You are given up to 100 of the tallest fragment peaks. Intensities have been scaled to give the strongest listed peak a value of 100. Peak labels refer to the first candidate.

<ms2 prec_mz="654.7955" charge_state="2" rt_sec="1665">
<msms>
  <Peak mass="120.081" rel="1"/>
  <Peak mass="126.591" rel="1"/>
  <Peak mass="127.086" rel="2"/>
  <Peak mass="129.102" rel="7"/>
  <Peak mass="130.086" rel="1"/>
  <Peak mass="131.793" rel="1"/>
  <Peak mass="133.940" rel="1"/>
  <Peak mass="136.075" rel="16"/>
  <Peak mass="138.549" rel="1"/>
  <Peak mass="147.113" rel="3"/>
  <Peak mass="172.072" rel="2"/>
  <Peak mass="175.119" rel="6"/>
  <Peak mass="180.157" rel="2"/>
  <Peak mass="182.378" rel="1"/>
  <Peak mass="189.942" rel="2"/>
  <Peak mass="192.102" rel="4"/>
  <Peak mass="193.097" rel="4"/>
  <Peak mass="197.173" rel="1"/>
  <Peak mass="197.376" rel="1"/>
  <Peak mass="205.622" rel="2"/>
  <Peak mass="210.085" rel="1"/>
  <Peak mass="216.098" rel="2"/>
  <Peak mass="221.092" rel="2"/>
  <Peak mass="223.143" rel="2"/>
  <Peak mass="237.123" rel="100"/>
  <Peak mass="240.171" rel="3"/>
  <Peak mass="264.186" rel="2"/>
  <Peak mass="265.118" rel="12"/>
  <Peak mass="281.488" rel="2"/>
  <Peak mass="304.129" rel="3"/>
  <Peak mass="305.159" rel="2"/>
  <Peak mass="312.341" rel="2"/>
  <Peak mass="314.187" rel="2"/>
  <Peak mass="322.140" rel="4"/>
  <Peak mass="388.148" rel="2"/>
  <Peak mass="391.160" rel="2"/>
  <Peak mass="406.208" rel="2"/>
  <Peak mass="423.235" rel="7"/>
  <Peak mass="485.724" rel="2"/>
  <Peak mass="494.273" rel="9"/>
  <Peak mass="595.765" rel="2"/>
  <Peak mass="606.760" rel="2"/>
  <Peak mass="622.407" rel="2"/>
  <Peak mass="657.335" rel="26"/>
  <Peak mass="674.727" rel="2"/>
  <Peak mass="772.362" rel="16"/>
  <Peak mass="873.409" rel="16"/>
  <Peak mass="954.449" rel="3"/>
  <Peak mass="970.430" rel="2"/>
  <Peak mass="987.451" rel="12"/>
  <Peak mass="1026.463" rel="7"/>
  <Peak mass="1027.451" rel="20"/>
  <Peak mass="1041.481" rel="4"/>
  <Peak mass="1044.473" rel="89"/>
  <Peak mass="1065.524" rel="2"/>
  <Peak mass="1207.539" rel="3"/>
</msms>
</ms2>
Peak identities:
  237.123 a2+
  1044.473 y9+
  657.335 y5+
  1027.451 y9-NH3+
  136.075 Imm-Y
  873.409 y7+
  772.362 y6+
  265.118 b2+
  987.451 y8+
  494.273 y4+
  1026.463 y9-H2O+
  423.235 y3+
  175.119 y1+
  193.097 internal YG-CO
  322.140 b3+
  1207.539 y10+
  304.129 b3-H2O+
  216.098 internal NT
  970.430 y8-NH3+
  595.765 y10-NH3++
  388.148 internal GNTD
  406.208 y3-NH3+
  305.159 y2-NH3+
  172.072 internal GN
  221.092 internal YG
  120.081 Imm-F
Matches: {"TYGNTDYATFR": "99%"}
Modified residues: none | Molecular formula: C58H81N15O20 | Calculated monoisotopic mass: 1307.5782 Da | Mass error: -1.4 ppm | Cleavages seen: 9 of 10 | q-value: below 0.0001 | Neutral mass: 1307.576 Da

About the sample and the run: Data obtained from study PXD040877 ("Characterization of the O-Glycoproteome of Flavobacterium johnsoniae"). The sample under study is from Flavobacterium johnsoniae UW101. Sample conditions: strain: UW101; extract: SDS-PAGE gel bands, trypsin digest. Cleaved with trypsin. Spectra from Orbitrap Fusion Lumos.